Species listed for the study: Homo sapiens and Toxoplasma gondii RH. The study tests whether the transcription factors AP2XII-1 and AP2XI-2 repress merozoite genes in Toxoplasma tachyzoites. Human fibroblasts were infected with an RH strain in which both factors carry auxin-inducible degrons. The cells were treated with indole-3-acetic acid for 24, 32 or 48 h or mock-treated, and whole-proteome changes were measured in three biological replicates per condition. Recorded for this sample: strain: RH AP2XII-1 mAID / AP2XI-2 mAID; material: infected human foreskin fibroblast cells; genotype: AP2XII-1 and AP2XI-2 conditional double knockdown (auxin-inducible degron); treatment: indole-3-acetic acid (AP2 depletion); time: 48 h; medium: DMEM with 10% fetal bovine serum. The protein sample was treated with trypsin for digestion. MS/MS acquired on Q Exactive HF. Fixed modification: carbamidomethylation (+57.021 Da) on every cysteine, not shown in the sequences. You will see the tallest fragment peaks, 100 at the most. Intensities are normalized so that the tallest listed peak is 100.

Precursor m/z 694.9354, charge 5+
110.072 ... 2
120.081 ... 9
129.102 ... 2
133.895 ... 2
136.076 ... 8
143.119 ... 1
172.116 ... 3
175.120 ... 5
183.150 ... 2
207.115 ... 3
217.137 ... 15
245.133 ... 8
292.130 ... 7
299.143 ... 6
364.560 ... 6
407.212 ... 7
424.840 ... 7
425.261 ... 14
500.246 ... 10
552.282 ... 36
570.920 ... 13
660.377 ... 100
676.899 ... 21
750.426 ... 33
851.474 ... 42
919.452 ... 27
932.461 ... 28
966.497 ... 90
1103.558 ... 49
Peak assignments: y1 +R 175.120 | y3 +LH 425.261 | y6 +PLD 750.426 | y7 +T 851.474 | y8 +D 966.497 | y9 +H 1103.558 | y9(2+) 552.282 | b2 +ML 245.133 | a2 217.137 | YQ internal 292.130 | Imm-H 110.072 | Imm-F 120.081 | Imm-Y 136.076
Peptide call: MLTPMEVAHSFVYQYYYMLHDTPLDLHR
Posterior probability: 0.90
Also possible: none
PTMs: none
Formula: C160H232N38O43S3
Calculated mass: 3469.6298 Da
Error: +3.1 ppm
Matched intensity: 57%
Cleavages seen: 7 of 27
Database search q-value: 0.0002
Organism: Toxoplasma gondii
Order not shown by the fragments: M1-L2, T3-L19, P23-D25, L26-H27